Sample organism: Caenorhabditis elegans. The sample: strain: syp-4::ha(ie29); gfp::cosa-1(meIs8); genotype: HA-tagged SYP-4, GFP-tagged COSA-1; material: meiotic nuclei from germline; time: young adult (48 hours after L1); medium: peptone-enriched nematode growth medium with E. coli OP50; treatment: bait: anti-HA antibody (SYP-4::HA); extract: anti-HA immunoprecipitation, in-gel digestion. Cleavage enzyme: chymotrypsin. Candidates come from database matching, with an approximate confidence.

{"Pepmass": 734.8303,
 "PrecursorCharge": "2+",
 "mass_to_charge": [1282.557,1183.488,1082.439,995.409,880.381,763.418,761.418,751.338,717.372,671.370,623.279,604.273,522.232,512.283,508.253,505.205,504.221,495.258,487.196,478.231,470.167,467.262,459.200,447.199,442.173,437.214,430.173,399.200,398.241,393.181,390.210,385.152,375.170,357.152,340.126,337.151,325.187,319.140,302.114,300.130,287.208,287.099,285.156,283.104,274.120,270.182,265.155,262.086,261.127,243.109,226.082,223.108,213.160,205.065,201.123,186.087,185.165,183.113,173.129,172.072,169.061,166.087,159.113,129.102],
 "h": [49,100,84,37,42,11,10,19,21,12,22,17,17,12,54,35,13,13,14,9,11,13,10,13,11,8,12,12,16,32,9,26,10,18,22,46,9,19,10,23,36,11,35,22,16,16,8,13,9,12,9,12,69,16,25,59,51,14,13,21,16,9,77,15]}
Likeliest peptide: SVVTSDEQDARDF (very high, 99%)
Formula: C60H93N17O26
Theoretical neutral mass: 1467.6478 Da
Bond coverage: 10 of 12
Protein's organism: Caenorhabditis elegans
Precursor neutral mass: 1467.646 Da
Residues the ladder does not order: S1-V2, R11-D12
Fragment annotation: 159.113 a2, 166.087 y1, 437.214 y3, 508.253 y4, 623.279 y5, 751.338 y6, 880.381 y7, 995.409 y8, 1082.439 y9, 1183.488 y10, 1282.557 y11